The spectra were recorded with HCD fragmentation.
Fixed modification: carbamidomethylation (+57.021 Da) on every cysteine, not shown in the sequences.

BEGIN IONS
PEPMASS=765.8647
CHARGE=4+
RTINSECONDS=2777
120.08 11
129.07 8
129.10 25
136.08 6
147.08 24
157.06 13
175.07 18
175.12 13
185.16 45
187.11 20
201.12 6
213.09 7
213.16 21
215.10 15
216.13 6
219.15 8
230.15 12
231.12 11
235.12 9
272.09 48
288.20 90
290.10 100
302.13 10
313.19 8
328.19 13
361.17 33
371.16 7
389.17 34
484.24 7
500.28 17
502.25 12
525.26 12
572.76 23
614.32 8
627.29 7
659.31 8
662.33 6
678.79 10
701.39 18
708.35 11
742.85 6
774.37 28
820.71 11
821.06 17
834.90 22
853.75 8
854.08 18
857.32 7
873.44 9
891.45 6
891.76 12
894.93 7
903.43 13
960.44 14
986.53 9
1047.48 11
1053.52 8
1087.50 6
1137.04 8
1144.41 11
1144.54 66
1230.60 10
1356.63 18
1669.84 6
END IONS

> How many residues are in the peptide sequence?
27 residues in total.

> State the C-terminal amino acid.
Arginine, i.e. R.

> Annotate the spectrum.
ion	m/z
b3	290.10
y2	288.20
b3-18	272.09
internal VL-28	185.16
b4	389.17
a4	361.17
a2	147.08
y10(2+)	572.76
internal VL	213.16
internal DV-28	187.11
b2	175.07
y4	500.28
internal DV	215.10
internal DVL	328.19
y1	175.12
b2-18	157.06
internal TK	230.15
internal PSKPD	525.26
b5	502.25
y21(3+)	820.71
imm(F)	120.08
internal SDV	302.13
y12(2+)	678.79
internal HP	235.12
internal PSK	313.19
y5	614.32
internal PD	213.09
b5-18	484.24
b4-18	371.16
imm(Y)	136.08
internal SK	216.13

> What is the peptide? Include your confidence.
SSDVLVFDYTKHPSKPDPSGECNPDLR (near certain, 99%)

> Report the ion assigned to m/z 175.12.
The peak at m/z 175.12 comes from y1, that is, the last residue (R), charge 1+.